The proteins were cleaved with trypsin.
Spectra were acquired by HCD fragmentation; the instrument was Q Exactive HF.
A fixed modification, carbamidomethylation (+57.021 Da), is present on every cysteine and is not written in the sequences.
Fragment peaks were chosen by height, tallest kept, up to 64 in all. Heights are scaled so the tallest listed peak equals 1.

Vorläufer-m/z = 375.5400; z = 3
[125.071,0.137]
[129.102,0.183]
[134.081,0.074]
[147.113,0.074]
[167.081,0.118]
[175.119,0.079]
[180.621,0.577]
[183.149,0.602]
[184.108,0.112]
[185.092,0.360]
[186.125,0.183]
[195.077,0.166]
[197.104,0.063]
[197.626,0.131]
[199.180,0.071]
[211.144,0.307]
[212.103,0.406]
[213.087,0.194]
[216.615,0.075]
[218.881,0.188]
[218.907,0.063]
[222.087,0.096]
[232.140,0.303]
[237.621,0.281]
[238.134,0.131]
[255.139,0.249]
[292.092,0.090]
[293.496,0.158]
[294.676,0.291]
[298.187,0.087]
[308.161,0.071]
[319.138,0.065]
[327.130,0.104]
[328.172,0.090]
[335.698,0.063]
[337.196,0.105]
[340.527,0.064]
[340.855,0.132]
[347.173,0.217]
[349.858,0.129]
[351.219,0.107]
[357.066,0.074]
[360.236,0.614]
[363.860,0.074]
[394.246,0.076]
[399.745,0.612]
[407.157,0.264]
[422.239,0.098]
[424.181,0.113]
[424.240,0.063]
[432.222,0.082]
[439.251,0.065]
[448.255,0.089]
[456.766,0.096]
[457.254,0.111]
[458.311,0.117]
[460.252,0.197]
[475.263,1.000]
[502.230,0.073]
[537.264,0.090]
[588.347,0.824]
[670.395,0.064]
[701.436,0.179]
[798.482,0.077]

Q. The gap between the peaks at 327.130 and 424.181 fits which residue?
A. A difference of 97.051 is observed; it matches proline (P), residue mass 97.053.

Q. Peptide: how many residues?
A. 10 amino acid residues.

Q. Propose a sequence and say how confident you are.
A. DPNPIIDGRK 0.99

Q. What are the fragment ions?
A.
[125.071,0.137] n/a
[129.102,0.183] y1-H2O
[134.081,0.074] n/a
[147.113,0.074] y1
[167.081,0.118] n/a
[175.119,0.079] n/a
[180.621,0.577] y3++
[183.149,0.602] internal PI-CO
[184.108,0.112] internal PN-CO
[185.092,0.360] a2
[186.125,0.183] n/a
[195.077,0.166] b2-H2O
[197.104,0.063] n/a
[197.626,0.131] n/a
[199.180,0.071] n/a
[211.144,0.307] internal PI
[212.103,0.406] internal PN
[213.087,0.194] b2
[216.615,0.075] n/a
[218.881,0.188] n/a
[218.907,0.063] n/a
[222.087,0.096] n/a
[232.140,0.303] n/a
[237.621,0.281] n/a
[238.134,0.131] y4++
[255.139,0.249] n/a
[292.092,0.090] n/a
[293.496,0.158] n/a
[294.676,0.291] y5++
[298.187,0.087] n/a
[308.161,0.071] n/a
[319.138,0.065] n/a
[327.130,0.104] b3
[328.172,0.090] n/a
[335.698,0.063] n/a
[337.196,0.105] y9+++
[340.527,0.064] n/a
[340.855,0.132] n/a
[347.173,0.217] n/a
[349.858,0.129] n/a
[351.219,0.107] y6++
[357.066,0.074] n/a
[360.236,0.614] y3
[363.860,0.074] n/a
[394.246,0.076] n/a
[399.745,0.612] y7++
[407.157,0.264] b4-NH3
[422.239,0.098] internal PNPI
[424.181,0.113] b4
[424.240,0.063] n/a
[432.222,0.082] n/a
[439.251,0.065] internal PIID
[448.255,0.089] y8-NH3++
[456.766,0.096] y8++
[457.254,0.111] y4-H2O
[458.311,0.117] n/a
[460.252,0.197] n/a
[475.263,1.000] y4
[502.230,0.073] n/a
[537.264,0.090] b5
[588.347,0.824] y5
[670.395,0.064] n/a
[701.436,0.179] y6
[798.482,0.077] y7